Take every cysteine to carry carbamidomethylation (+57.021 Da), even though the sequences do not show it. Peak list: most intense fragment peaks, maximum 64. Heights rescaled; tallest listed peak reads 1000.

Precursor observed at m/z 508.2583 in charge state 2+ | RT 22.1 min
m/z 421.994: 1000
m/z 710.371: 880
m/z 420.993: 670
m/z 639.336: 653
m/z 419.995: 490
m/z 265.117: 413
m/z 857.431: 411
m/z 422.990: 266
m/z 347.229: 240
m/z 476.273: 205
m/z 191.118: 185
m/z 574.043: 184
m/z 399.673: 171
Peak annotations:
347.229: y3 +SLK
476.273: y4 +E
639.336: y5 +Y
710.371: y6 +A
Putative peptide: GTFAYESLK (confidence 0.99)
Modified residues: none
Formula: C47H70N10O15
Precursor error: -0.2 ppm
Backbone bonds with an ion: 4 of 8
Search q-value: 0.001

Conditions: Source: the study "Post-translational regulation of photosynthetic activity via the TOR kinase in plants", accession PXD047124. This sample is of Nicotiana benthamiana origin. The peptides come from proteins digested with trypsin. These are HCD spectra acquired on Q Exactive.